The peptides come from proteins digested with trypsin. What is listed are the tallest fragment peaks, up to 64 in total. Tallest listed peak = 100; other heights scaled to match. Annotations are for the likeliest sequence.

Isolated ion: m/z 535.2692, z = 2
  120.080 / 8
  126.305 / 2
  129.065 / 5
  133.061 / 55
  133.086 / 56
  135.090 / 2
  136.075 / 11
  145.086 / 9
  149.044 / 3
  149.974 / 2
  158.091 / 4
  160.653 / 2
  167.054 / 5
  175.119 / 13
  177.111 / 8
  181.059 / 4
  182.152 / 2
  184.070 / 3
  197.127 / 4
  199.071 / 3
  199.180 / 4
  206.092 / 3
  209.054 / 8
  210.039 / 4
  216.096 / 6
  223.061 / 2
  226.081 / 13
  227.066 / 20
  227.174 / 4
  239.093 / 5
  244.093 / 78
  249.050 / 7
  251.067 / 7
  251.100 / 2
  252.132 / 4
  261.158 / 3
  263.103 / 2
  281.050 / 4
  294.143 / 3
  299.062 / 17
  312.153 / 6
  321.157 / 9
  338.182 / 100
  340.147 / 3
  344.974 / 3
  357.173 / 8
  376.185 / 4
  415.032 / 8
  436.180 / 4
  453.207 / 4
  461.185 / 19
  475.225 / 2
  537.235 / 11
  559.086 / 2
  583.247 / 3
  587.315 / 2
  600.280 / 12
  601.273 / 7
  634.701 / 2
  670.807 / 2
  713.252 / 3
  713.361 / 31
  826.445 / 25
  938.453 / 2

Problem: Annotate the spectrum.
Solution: imm. F (120.080) | imm. Y (136.075) | y1-NH3 (158.091) | y1 (175.119) | int. IL-CO (199.180) | a2 (216.096) | b2-H2O (226.081) | b2-NH3 (227.066) | int. IL (227.174) | b2 (244.093) | int. LF (261.158) | int. FD (263.103) | y2-NH3 (321.157) | y2 (338.182) | b3-NH3 (340.147) | b3 (357.173) | int. LFD (376.185) | y3-NH3 (436.180) | y3 (453.207) | y4-NH3 (583.247) | y4 (600.280) | y5 (713.361) | y6 (826.445)

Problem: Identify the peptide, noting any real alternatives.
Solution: DQILFDYR
How sure: very strong
Could also be: none

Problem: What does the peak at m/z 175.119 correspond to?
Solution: At m/z 175.119 the ion is y1, which denotes the last residue (R), charge 1+.

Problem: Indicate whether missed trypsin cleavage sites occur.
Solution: There are none.

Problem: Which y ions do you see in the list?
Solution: y1, y2, y3, y4, y5 and y6.

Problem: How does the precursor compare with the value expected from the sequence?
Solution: Since the calculated m/z is 535.2693, the error works out to -0.2 ppm.